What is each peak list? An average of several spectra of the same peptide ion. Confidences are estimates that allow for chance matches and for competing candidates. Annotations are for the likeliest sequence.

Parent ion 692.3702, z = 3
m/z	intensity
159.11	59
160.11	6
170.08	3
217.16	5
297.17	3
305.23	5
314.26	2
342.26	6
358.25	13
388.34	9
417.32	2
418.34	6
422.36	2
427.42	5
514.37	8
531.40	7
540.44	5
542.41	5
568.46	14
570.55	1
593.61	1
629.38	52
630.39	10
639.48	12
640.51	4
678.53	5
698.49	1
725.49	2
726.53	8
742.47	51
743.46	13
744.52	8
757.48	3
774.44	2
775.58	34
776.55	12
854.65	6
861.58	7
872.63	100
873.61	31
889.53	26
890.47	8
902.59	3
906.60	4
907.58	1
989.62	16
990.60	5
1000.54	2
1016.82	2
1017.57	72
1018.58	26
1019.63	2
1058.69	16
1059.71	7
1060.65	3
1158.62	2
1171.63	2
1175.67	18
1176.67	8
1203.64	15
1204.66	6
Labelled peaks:
y3 +ASK: 305.23
y4 +L: 418.34
y5 +L: 531.40
y6 +F: 678.53
y7 +P: 775.58
y7 2+: 388.34
y8 +P: 872.63
y9 +W: 1058.69
y15 2+: 902.59
b4: 514.37
b5 +D: 629.38
b6 +I: 742.47
b7 +F: 889.53
b8 +Q: 1017.57
b9 +W: 1203.64
y2-NH3: 217.16
y7-H2O: 757.48
y8-H2O: 854.65
b8-NH3: 1000.54
a8: 989.62
a9: 1175.67
immonium W: 159.11
b5 13C: 630.39
b6 13C: 743.46
y7 13C: 776.55
y8 13C: 873.61
b7 13C: 890.47
b8 13C: 1018.58
y9 13C: 1059.71
b9 13C: 1204.66
Proposed peptide: DRELDIFQWPPFLLASK
Match confidence: confident, 99%
Could also be: none close
Modified residues: none; Explained intensity: 82%; Bonds covered: 12 of 16

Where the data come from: Derived from Zea mays. Frag. method: HCD. Low-resolution MS/MS; allow 0.5 m/z on fragment masses.